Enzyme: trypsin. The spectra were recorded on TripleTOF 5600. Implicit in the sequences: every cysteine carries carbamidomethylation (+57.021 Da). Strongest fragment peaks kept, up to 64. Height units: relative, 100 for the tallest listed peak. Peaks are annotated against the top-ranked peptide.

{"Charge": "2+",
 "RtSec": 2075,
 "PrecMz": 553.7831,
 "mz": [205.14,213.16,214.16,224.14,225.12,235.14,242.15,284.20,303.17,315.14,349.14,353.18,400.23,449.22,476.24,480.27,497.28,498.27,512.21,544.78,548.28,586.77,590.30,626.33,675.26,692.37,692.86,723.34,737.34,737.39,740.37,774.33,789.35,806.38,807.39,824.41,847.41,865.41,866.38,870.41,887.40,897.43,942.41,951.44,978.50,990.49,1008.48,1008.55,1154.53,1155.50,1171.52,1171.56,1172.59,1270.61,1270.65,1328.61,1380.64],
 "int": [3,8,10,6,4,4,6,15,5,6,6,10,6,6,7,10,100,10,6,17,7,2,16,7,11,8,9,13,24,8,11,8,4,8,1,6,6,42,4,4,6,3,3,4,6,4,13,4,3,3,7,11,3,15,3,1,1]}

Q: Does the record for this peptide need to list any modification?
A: Modifications to report: none.

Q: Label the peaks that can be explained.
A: y4 (476.24), y5 +N (590.30), y7 +QF (865.41), y8 +I (978.50), b2 +QI (242.15), y7-H2O (847.41), b2-H2O (224.14), b2-NH3 (225.12), b3-NH3 (353.18), parent-H2O(2+) (544.78)

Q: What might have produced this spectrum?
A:
- QIQFNEATR - probable, 95%

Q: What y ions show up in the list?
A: y4, y5, y7 and y8.

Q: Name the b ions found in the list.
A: b2.